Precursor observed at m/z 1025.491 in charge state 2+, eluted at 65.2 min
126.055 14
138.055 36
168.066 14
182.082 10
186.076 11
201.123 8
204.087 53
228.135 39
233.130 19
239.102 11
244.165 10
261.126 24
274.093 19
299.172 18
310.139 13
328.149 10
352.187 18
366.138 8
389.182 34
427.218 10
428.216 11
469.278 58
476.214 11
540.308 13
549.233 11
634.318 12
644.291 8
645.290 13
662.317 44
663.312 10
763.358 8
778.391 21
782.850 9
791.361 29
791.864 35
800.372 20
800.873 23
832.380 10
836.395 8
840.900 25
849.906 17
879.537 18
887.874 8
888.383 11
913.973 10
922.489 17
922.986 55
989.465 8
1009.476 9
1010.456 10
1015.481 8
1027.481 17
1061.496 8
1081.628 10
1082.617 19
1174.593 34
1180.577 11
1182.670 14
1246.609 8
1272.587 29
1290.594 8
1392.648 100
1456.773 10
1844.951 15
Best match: VQAENDFGKGPEPETVIGY
ID confidence: secure
Alternatives: none in contention
Mods: none | Formula: C91H136N22O32 | Calculated mass: 2048.9691 Da | Backbone bonds with an ion: 10 of 18 | Protein's organism: Rattus norvegicus | Neutral mass: 2048.967 Da | Cleavage: one end was not made by the enzyme
Annotated peaks: 182.08 (y1), 228.14 (b2), 239.10 (y2), 299.17 (b3), 310.14 (int. PET-H2O), 328.15 (int. PET), 352.19 (y3), 427.22 (int. PETV), 428.22 (b4), 778.39 (y7), 791.36 (b15-H2O++), 791.86 (b15-NH3++), 800.37 (b15++), 800.87 (b15++ isotope), 840.90 (b16-H2O++), 849.91 (b16++), 989.47 (b9), 1061.50 (y10), 1246.61 (y12), 1272.59 (b12)

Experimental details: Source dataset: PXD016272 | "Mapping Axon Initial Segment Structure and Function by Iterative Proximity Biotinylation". Sample species: Rattus norvegicus. Sample details: strain: Sprague-Dawley; material: primary hippocampal neurons; extract: streptavidin pull-down of biotinylated proteins. The protease used was trypsin. Tandem mass spectra were obtained by HCD.